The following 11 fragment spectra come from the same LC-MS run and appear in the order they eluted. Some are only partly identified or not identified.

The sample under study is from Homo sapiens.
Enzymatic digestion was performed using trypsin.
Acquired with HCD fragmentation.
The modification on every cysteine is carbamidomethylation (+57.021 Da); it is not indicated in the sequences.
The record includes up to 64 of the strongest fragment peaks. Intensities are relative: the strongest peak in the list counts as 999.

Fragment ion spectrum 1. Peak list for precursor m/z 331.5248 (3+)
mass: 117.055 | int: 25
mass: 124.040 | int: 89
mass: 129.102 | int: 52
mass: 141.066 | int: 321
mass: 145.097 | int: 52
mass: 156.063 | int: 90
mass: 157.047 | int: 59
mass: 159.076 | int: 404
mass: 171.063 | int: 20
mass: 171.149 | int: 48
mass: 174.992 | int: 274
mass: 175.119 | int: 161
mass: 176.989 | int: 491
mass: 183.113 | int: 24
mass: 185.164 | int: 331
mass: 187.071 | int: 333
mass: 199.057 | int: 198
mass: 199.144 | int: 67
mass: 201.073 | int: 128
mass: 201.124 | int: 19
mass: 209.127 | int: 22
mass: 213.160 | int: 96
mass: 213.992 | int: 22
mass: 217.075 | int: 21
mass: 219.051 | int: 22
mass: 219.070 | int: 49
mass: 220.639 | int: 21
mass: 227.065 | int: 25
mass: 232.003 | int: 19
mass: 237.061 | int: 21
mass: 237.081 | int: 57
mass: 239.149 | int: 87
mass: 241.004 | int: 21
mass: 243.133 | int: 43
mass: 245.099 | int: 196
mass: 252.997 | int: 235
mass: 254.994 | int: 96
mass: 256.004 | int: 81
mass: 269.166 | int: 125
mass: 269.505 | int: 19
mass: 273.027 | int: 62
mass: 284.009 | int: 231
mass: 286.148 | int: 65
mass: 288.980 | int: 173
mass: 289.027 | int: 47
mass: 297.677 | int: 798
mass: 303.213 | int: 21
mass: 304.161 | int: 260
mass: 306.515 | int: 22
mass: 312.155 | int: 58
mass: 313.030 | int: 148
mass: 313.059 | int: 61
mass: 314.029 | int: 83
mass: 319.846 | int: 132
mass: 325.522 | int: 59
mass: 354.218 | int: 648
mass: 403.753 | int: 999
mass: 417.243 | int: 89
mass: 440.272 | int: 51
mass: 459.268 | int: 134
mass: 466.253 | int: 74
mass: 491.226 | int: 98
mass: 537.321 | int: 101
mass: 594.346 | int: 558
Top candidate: GEVIGPHRK, 99%
Molecular formula: C43H73N15O12 | Observed mass: 991.553 Da
Peak assignments: 403.753 [y7++] | 297.677 [y5++] | 354.218 [y6++] | 594.346 [y5+] | 159.076 [a2+] | 187.071 [b2+] | 185.164 [internal VI-CO] | 459.268 [y8-H2O++] | 269.166 [y4++] | 537.321 [y4+] | 213.160 [internal VI] | 325.522 [precursor-H2O+++] | 129.102 [y1-H2O+] | 440.272 [y3+] | 303.213 [y2+] | 220.639 [y3++] | 269.505 [y7+++]

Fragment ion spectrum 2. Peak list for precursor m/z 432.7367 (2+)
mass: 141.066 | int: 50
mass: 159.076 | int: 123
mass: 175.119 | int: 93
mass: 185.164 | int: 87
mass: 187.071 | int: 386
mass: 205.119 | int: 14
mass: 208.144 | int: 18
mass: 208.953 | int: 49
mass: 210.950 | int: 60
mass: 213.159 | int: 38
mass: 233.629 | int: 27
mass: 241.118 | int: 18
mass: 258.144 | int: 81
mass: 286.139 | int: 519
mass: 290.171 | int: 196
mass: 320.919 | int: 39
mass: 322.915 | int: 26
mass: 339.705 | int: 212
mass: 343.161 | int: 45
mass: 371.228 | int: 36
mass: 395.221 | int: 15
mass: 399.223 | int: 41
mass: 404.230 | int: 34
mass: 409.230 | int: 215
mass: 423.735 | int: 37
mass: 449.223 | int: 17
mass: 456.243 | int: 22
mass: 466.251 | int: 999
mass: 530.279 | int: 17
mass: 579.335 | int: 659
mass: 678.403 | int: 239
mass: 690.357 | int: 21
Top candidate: GEVIGPHR, 99%
Molecular formula: C37H61N13O11 | Observed mass: 863.459 Da
Peak assignments: 466.251 [y4+] | 579.335 [y5+] | 286.139 [b3+] | 187.071 [b2+] | 678.403 [y6+] | 409.230 [y3+] | 339.705 [y6++] | 290.171 [y5++] | 159.076 [a2+] | 175.119 [y1+] | 185.164 [internal VI-CO] | 258.144 [a3+] | 399.223 [b4+] | 213.159 [internal VI] | 423.735 [precursor-H2O++] | 371.228 [a4+] | 404.230 [y7++] | 233.629 [y4++] | 456.243 [b5+] | 690.357 [b7+] | 449.223 [y4-NH3+] | 395.221 [y7-H2O++]

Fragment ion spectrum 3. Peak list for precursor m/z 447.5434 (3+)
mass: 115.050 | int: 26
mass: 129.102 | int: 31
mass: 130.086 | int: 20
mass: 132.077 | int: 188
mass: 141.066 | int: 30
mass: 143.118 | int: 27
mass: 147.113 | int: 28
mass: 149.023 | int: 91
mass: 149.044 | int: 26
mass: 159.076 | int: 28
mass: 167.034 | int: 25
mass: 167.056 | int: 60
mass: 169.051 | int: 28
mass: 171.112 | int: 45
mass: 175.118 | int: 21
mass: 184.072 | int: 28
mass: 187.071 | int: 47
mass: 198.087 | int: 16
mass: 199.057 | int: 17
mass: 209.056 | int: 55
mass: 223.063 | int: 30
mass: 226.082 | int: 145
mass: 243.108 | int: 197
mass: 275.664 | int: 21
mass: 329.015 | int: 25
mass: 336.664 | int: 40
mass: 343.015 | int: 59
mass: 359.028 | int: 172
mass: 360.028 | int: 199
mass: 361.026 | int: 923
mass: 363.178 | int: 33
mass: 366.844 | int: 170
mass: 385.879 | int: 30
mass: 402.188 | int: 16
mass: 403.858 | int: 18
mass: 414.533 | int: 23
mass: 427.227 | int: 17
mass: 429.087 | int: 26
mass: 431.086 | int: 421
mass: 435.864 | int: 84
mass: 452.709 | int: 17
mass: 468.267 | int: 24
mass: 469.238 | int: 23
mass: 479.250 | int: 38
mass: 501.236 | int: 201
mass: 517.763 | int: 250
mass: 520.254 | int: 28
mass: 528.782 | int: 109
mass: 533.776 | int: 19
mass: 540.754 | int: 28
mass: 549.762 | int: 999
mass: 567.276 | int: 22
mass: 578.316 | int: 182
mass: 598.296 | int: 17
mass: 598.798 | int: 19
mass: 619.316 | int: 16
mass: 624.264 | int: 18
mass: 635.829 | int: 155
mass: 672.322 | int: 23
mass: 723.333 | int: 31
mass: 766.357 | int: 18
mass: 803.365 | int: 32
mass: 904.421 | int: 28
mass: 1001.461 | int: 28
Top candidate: NQPPTMGM[Oxidation]GHVR, 99%
Molecular formula: C54H89N19O17S2 | Observed mass: 1339.608 Da
Peak assignments: 549.762 [y10++] | 517.763 [y10-CH4SO++] | 501.236 [y9++] | 243.108 [b2+] | 366.844 [y10+++] | 226.082 [b2-NH3+] | 336.664 [y6++] | 803.365 [y7+] | 1001.461 [y9+] | 904.421 [y8+] | 540.754 [y10-H2O++] | 520.254 [b5-H2O+] | 468.267 [y4+] | 672.322 [y6+] | 469.238 [y9-CH4SO++] | 175.118 [y1+] | 452.709 [y8++] | 402.188 [y7++]

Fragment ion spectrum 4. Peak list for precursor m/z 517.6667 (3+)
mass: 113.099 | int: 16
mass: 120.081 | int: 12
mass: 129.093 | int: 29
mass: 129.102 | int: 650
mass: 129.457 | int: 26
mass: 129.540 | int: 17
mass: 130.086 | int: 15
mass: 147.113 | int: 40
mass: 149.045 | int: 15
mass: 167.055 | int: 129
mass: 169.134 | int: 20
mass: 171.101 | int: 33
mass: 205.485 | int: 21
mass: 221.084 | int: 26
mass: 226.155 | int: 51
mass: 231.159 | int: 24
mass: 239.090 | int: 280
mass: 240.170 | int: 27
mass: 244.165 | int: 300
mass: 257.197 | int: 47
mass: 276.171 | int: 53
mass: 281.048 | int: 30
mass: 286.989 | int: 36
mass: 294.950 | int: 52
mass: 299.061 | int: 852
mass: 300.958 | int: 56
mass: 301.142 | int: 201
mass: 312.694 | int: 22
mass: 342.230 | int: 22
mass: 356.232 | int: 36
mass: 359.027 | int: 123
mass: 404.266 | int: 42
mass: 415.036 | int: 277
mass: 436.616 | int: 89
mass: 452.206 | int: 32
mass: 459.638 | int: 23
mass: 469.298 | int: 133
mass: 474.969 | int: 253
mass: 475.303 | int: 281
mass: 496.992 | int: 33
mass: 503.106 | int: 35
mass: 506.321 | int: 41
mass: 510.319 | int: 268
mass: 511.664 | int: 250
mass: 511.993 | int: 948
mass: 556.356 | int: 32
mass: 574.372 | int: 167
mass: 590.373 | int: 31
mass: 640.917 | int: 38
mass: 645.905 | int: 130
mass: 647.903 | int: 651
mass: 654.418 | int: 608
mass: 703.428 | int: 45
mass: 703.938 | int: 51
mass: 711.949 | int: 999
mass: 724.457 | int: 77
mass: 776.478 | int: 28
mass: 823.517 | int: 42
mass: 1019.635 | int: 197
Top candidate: KKFKPVVQRPVPK, 99%
Molecular formula: C74H127N21O15 | Observed mass: 1549.978 Da
Peak assignments: 711.949 [y12++] | 511.993 [precursor-NH3+++] | 647.903 [y11++] | 129.102 [b2++] | 654.418 [b11++] | 244.165 [y2+] | 475.303 [y12+++ M+1] | 510.319 [y9++] | 474.969 [y12+++] | 511.664 [precursor-H2O+++] | 1019.635 [y9+] | 574.372 [y10++] | 469.298 [b8-H2O++] | 645.905 [b11-NH3++] | 276.171 [internal KF] | 226.155 [y2-H2O+] | 257.197 [b2+] | 404.266 [b3+] | 823.517 [y7+] | 147.113 [y1+] | 356.232 [b6-NH3++] | 556.356 [b9++] | 240.170 [b2-NH3+] | 130.086 [y1-NH3+] | 120.081 [Imm-F]

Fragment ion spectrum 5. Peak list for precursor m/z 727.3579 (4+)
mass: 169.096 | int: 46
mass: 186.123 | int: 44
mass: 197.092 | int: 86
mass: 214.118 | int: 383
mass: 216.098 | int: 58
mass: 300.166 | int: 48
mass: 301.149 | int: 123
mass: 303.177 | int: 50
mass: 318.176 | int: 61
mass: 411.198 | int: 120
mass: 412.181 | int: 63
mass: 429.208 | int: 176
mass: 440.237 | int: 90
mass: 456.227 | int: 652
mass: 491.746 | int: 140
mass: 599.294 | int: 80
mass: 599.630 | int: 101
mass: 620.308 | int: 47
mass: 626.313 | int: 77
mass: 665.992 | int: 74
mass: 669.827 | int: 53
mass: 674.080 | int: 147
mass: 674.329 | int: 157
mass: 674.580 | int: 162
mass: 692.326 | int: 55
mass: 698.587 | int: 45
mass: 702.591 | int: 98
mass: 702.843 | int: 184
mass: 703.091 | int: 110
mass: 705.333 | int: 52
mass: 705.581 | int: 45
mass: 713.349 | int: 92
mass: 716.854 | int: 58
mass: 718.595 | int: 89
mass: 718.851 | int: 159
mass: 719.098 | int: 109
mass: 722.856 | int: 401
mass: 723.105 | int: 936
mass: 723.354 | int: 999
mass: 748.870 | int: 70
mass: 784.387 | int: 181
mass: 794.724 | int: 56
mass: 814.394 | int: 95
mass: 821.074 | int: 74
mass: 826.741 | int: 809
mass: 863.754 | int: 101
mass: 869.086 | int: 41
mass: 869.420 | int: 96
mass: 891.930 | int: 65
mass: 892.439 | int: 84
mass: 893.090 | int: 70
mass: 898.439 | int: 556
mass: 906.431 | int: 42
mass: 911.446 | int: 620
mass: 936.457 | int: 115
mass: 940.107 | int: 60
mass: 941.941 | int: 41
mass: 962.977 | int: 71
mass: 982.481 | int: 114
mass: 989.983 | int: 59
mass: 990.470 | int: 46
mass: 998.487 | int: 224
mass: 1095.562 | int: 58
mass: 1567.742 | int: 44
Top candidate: VNSQPVNEKDSNDKNAALAPTSWHQR, 99%
Molecular formula: C122H192N40O43 | Observed mass: 2905.402 Da
Peak assignments: 723.354 [y19+++] | 723.105 [precursor-NH3++++] | 826.741 [y22+++] | 456.227 [y7++] | 911.446 [y7+] | 898.439 [y16++] | 722.856 [precursor-H2O++++] | 214.118 [b2+] | 998.487 [b19++] | 702.843 [y25++++ M+1] | 429.208 [b4+] | 674.580 [y24++++ M+2] | 674.329 [y24++++ M+1] | 674.080 [y24++++] | 491.746 [y8++] | 301.149 [b3+] | 411.198 [b4-H2O+] | 936.457 [y25+++] | 982.481 [y8+] | 703.091 [y25++++ M+2] | 599.630 [y16+++ M+1] | 702.591 [y25++++] | 869.420 [y23+++] | 814.394 [y6+] | 713.349 [y5+] | 440.237 [y3+] | 197.092 [b2-NH3+] | 599.294 [y16+++] | 626.313 [y4+] | 665.992 [b19+++] | 962.977 [b18++] | 412.181 [b4-NH3+] | 989.983 [b19-NH3++] | 216.098 [internal SQ] | 1095.562 [y9+] | 303.177 [y2+] | 169.096 [internal AP] | 186.123 [a2+] | 906.431 [b17++]

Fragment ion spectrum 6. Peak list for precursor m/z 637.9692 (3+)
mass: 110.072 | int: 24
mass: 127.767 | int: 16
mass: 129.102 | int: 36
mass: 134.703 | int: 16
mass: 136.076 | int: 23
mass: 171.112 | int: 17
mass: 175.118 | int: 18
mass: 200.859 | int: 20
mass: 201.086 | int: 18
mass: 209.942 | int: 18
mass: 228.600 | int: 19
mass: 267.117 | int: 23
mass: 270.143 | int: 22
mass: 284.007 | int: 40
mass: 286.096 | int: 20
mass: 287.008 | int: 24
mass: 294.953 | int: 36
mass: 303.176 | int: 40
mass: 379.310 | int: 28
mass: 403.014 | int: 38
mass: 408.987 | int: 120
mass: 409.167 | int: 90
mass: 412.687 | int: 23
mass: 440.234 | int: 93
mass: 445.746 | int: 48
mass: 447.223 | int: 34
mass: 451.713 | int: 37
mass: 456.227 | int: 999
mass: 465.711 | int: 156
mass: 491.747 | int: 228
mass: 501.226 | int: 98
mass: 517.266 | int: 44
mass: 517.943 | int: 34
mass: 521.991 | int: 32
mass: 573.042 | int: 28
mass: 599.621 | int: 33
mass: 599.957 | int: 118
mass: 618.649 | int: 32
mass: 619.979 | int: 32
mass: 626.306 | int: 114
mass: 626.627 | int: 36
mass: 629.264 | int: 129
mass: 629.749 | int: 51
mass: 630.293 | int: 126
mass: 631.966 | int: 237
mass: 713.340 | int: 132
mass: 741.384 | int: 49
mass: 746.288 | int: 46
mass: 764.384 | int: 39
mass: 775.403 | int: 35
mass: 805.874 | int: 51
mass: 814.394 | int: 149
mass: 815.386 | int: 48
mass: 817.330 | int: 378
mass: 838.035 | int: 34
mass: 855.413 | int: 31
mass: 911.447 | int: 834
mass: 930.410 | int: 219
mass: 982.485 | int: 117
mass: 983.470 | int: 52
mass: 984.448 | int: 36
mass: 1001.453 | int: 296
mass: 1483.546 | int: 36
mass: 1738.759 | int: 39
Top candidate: DSNDKN[Deamidated]AALAPTSWHQR, 55% or DSN[Deamidated]DKNAALAPTSWHQR, 40%
Positional isomers that this scan does not fully resolve.
Observed mass: 1910.886 Da
Peak assignments under the best match: 456.227 [y7++] | 911.447 [y7+] | 817.330 [b8+] | 1001.453 [b10+] | 631.966 [precursor-H2O+++] | 491.747 [y8++] | 930.410 [b9+] | 465.711 [b9++] | 814.394 [y6+] | 713.340 [y5+] | 982.485 [y8+] | 626.306 [y4+] | 501.226 [b10++] | 440.234 [y3+] | 409.167 [b8++] | 746.288 [b7+] | 303.176 [y2+] | 447.223 [y7-H2O++] | 599.621 [y16+++] | 855.413 [y15++] | 110.072 [Imm-H] | 270.143 [internal APT] | 175.118 [y1+]

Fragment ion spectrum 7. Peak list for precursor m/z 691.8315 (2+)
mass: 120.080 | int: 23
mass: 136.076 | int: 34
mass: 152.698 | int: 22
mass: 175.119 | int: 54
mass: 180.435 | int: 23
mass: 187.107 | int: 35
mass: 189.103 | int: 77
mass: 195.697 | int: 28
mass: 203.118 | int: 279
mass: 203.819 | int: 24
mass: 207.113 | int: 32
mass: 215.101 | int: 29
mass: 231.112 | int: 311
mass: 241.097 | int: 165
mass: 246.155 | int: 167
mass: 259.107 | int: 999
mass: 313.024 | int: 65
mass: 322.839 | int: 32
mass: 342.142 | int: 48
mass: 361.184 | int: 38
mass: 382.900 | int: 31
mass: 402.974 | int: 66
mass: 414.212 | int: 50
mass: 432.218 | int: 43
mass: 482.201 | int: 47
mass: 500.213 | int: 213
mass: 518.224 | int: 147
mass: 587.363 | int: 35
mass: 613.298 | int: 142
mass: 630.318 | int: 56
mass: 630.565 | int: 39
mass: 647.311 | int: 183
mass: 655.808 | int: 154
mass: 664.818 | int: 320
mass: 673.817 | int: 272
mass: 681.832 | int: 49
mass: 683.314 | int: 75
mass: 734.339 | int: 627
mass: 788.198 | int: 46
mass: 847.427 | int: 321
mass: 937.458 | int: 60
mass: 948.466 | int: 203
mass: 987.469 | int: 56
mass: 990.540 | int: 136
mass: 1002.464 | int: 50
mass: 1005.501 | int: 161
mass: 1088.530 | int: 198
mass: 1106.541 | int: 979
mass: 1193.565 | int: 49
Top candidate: [Acetyl]-FSTGTLSNTADAR, 99%
Molecular formula: C57H91N17O23 | Observed mass: 1381.648 Da
Peak assignments: 259.107 [b2-H2O+] | 1106.541 [y11+] | 734.339 [y7+] | 847.427 [y8+] | 948.466 [y9+] | 1088.530 [y11-H2O+] | 647.311 [y6+] | 246.155 [y2+] | 1005.501 [y10+] | 518.224 [b5-H2O+] | 683.314 [precursor-NH3++] | 987.469 [y10-H2O+] | 175.119 [y1+] | 414.212 [y4-H2O+] | 1193.565 [y12+] | 432.218 [y4+] | 361.184 [y3+] | 120.080 [Imm-F]

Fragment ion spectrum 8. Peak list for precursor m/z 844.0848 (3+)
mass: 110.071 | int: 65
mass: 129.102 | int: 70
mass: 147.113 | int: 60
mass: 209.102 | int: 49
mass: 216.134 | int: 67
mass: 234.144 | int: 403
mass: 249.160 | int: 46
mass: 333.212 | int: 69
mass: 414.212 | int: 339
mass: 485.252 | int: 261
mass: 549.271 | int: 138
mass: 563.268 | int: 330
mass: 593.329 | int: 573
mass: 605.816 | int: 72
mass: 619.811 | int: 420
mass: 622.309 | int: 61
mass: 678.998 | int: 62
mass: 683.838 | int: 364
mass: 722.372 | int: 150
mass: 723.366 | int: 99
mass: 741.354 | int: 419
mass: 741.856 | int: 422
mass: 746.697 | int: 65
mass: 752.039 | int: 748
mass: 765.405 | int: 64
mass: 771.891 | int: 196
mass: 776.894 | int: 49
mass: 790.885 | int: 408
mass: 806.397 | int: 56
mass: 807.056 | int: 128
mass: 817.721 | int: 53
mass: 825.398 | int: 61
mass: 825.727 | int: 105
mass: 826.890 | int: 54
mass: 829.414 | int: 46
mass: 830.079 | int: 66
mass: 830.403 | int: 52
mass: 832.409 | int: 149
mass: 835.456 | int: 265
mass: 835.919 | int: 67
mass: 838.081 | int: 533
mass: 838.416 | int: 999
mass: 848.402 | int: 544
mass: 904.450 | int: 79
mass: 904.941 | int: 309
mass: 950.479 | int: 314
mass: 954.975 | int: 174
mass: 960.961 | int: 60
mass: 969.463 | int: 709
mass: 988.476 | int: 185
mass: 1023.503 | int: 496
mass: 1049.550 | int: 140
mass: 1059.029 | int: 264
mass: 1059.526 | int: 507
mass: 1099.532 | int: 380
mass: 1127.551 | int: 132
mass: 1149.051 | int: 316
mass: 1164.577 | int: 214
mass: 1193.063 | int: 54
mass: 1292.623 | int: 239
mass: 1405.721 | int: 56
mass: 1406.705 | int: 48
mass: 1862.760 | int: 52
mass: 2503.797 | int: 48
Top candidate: LYHAHTHQHLQDVDIEPYVSK, 99%
Molecular formula: C114H168N32O34 | Observed mass: 2529.233 Da
Peak assignments: 838.416 [precursor-NH3+++] | 752.039 [y19+++] | 969.463 [b16++] | 593.329 [y5+] | 848.402 [b14++] | 838.081 [precursor-H2O+++] | 1059.526 [y18++ M+1] | 1023.503 [y17++] | 741.856 [b12++ M+1] | 619.811 [b10++] | 741.354 [b12++] | 790.885 [b13++] | 234.144 [y2+] | 1099.532 [b18++] | 683.838 [b11++] | 414.212 [b3+] | 563.268 [b9++] | 1149.051 [b19++] | 950.479 [y8+] | 904.941 [b15++] | 835.456 [y7+] | 1059.029 [y18++] | 485.252 [b4+] | 1292.623 [y11+] | 1164.577 [y10+] | 771.891 [y13++] | 988.476 [b8+] | 954.975 [y16++] | 722.372 [y6+] | 1049.550 [y9+] | 1127.551 [y19++] | 904.450 [y15++] | 129.102 [y1-H2O+] | 333.212 [y3+] | 835.919 [y14++] | 216.134 [y2-H2O+] | 110.071 [Imm-H] | 622.309 [b5+] | 960.961 [b16-NH3++] | 147.113 [y1+] | 1405.721 [y12+] | 209.102 [internal HA] | 249.160 [a2+]

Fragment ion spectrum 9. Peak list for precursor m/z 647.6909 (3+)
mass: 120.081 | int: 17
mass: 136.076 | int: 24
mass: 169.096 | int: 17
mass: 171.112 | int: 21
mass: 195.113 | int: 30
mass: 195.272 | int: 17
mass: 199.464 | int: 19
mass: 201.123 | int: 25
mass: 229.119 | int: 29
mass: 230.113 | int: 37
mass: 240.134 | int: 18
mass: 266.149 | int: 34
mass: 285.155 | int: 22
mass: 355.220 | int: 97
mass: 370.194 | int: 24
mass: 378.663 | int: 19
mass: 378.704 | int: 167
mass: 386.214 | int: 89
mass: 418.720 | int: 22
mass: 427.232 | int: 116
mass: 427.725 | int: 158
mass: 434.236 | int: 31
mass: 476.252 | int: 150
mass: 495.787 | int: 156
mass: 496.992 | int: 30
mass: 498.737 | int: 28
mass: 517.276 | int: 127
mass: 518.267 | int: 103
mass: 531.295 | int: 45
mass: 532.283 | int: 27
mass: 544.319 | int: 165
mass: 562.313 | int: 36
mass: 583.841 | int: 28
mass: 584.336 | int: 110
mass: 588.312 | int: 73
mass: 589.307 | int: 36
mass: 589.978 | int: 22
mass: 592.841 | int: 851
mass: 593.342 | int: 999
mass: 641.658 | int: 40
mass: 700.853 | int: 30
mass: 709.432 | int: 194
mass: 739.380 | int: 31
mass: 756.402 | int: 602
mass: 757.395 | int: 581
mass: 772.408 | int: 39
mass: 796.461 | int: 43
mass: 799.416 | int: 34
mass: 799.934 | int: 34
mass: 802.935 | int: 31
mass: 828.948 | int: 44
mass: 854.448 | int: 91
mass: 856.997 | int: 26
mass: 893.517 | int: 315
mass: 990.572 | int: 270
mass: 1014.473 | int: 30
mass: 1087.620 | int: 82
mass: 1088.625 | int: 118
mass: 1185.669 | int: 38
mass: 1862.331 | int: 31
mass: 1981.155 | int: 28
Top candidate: APAPPPPQ[Deamidated]PPPPSPLIPNR, 90%
Molecular formula: C91H141N23O24 | Observed mass: 1940.051 Da
Peak assignments: 593.342 [y11++ M+1] | 592.841 [y11++] | 757.395 [b8+] | 893.517 [y8+] | 990.572 [y9+] | 709.432 [y6+] | 544.319 [y10++] | 495.787 [y9++] | 476.252 [internal PPPPS] | 584.336 [y11-NH3++] | 355.220 [y6++] | 854.448 [b9+] | 386.214 [y3+] | 1087.620 [y10+] | 531.295 [b6+] | 796.461 [y7+] | 266.149 [internal PAP] | 739.380 [b8-H2O+] | 802.935 [y15++] | 434.236 [b5+] | 195.113 [internal PP] | 583.841 [y11-H2O++] | 240.134 [b3+] | 169.096 [b2+]

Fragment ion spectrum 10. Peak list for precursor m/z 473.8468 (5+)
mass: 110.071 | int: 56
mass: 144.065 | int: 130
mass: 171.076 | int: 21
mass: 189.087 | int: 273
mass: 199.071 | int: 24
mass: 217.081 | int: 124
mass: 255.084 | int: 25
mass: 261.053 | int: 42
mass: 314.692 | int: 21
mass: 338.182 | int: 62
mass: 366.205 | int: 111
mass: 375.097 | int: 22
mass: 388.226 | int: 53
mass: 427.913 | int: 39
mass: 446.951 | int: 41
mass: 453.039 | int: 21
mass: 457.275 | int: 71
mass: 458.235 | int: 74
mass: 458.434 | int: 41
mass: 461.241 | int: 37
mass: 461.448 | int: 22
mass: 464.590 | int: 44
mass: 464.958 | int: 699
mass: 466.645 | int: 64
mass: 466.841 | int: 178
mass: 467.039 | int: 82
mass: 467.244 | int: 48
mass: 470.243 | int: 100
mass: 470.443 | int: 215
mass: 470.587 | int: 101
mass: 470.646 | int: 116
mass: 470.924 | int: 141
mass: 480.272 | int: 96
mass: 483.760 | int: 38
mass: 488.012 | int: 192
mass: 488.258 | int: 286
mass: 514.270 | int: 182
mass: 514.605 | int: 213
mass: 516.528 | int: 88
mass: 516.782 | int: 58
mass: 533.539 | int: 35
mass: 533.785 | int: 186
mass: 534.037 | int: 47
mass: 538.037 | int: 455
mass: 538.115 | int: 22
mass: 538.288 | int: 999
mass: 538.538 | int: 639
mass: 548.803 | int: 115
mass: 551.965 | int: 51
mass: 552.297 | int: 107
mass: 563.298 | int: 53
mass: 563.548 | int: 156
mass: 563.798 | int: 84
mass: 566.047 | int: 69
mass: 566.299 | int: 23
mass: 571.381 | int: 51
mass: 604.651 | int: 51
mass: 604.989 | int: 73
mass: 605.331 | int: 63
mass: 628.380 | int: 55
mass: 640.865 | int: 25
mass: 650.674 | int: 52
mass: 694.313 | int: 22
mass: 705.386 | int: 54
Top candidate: DTSLHSALMEAIHSAGGKDRLR, 90%
Molecular formula: C98H165N33O33S | Observed mass: 2364.198 Da
Peak assignments: 189.087 [a2+] | 470.443 [precursor-NH3^5] | 514.605 [y14+++ M+1] | 514.270 [y14+++] | 470.924 [y13+++ M+1] | 217.081 [b2+] | 470.646 [precursor-NH3^5 M+1] | 548.803 [y10++] | 366.205 [y10+++] | 470.587 [y13+++] | 470.243 [precursor-H2O^5] | 480.272 [y9++] | 604.989 [y17+++ M+1] | 338.182 [internal SLH] | 110.071 [Imm-H] | 705.386 [y13++] | 551.965 [y15+++] | 604.651 [y17+++] | 640.865 [y12++] | 199.071 [b2-H2O+] | 694.313 [b7-H2O+]

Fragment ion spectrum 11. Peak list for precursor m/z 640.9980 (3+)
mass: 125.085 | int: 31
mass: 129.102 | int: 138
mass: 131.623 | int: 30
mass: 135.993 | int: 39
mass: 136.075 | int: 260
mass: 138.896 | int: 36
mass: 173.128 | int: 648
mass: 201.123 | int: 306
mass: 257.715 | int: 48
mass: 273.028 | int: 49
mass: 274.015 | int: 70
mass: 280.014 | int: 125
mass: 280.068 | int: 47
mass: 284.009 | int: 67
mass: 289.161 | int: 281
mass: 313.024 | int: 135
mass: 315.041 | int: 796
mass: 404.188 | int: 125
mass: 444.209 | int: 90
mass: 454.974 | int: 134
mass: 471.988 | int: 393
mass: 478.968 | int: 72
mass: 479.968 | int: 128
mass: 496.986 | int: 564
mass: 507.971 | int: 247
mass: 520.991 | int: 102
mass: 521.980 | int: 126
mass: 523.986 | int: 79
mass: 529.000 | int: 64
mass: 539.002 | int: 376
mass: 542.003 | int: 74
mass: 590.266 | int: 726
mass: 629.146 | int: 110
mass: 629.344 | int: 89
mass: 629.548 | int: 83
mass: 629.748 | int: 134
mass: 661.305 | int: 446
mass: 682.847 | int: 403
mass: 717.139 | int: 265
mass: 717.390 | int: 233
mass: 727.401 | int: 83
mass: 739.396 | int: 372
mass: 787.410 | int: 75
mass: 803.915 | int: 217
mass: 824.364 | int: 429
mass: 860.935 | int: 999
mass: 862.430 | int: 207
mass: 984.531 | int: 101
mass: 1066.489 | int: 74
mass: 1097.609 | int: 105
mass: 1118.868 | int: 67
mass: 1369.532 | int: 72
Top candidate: SLNELGIKELYAWDNR, 99%
Molecular formula: C86H133N23O27 | Observed mass: 1919.972 Da
Peak assignments: 860.935 [y14++] | 590.266 [y4+] | 173.128 [a2+] | 661.305 [y5+] | 824.364 [y6+] | 682.847 [y11++] | 739.396 [y12++] | 201.123 [b2+] | 289.161 [y2+] | 136.075 [Imm-Y] | 803.915 [y13++] | 404.188 [y3+] | 1097.609 [b10+] | 984.531 [b9+] | 444.209 [b4+] | 727.401 [b7+] | 1066.489 [y8+]